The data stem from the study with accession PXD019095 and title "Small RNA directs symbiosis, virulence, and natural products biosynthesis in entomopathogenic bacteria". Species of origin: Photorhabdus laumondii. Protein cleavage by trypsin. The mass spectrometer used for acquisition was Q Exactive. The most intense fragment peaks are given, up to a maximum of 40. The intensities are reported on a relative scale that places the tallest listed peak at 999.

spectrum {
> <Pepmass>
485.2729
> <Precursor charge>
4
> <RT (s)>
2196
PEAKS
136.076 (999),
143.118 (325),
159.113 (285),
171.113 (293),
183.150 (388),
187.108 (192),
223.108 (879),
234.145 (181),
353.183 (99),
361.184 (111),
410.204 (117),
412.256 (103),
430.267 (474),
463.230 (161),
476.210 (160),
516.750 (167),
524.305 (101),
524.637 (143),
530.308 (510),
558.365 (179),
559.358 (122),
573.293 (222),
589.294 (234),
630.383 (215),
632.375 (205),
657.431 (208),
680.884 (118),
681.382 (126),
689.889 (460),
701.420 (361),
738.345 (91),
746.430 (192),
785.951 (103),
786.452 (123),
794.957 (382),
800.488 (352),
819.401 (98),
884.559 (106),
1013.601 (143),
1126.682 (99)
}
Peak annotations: y2 +SK (234.145) | y4 +PV (430.267) | y5 +K (558.365) | y6 +V (657.431) | y8 +NI (884.559) | y9 +E (1013.601) | y10 +I (1126.682) | y11^2 +H (632.375) | y12^2 +N(+0.98) (689.889) | y13^2 +I (746.430) | y14^2 +P (794.957) | y14^3 (530.308) | b2 +VS (187.108) | y4-H2O (412.256) | y12-H2O^2 (680.884) | y12-NH3^2 (681.382) | y14-H2O^2 (785.951) | y14-NH3^2 (786.452) | a2 (159.113) | internal PIN(+0.98)H (463.230) | immonium Y (136.076)
Candidates: {"VSYPIN(+0.98)HIENIVKPVSK": "near certain, 98%"}
Modified residues: deamidation on N6
Elemental formula: C89H144N22O26
Theoretical neutral mass: 1937.0622 Da
Mass error: +0.1 ppm
Share of listed intensity explained: 54%
From protein: Phosphoenolpyruvate carboxykinase (ATP) (pckA, Q7NA45)
Order not fixed by the main ion series: V1-S2, N10-I11, P14-V15, S16-K17